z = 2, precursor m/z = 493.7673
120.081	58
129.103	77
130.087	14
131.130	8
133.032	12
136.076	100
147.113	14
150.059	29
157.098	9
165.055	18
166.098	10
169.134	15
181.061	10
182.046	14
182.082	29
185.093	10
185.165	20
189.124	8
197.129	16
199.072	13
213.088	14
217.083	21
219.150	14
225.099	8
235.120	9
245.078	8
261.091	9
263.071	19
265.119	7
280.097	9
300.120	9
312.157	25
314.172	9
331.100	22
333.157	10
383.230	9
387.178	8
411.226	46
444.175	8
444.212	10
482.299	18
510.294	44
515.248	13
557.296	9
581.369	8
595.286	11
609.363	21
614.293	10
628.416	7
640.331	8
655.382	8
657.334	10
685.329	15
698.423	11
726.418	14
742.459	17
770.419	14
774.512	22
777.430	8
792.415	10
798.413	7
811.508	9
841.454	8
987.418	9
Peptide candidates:
1) DENVRAIAV	0.90
Formula: C41H71N13O15; Theoretical neutral mass: 985.5193 Da; Bonds covered: 5 of 8
Peak annotations:
120.081	58 "?"
129.103	77 "?"
130.087	14 "?"
131.130	8 "?"
133.032	12 "?"
136.076	100 "?"
147.113	14 "?"
150.059	29 "?"
157.098	9 "?"
165.055	18 "?"
166.098	10 "?"
169.134	15 "?"
181.061	10 "?"
182.046	14 "?"
182.082	29 "?"
185.093	10 "?"
185.165	20 "?"
189.124	8 "y(2)"
197.129	16 "?"
199.072	13 "?"
213.088	14 "?"
217.083	21 "a(2)"
219.150	14 "?"
225.099	8 "?"
235.120	9 "?"
245.078	8 "b(2)"
261.091	9 "?"
263.071	19 "?"
265.119	7 "?"
280.097	9 "?"
300.120	9 "?"
312.157	25 "?"
314.172	9 "?"
331.100	22 "?"
333.157	10 "?"
383.230	9 "?"
387.178	8 "?"
411.226	46 "?"
444.175	8 "?"
444.212	10 "?"
482.299	18 "?"
510.294	44 "?"
515.248	13 "?"
557.296	9 "?"
581.369	8 "?"
595.286	11 "?"
609.363	21 "?"
614.293	10 "b(5)"
628.416	7 "y(6)"
640.331	8 "?"
655.382	8 "?"
657.334	10 "a(6)"
685.329	15 "b(6)"
698.423	11 "?"
726.418	14 "?"
742.459	17 "y(7)"
770.419	14 "a(7)"
774.512	22 "?"
777.430	8 "?"
792.415	10 "?"
798.413	7 "b(7)"
811.508	9 "?"
841.454	8 "?"
987.418	9 "?"

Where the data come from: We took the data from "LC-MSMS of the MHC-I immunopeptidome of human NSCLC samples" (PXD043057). The sample was prepared from Homo sapiens. Protease treatment was omitted before the peptides were measured. The measurements were made on orbitrap.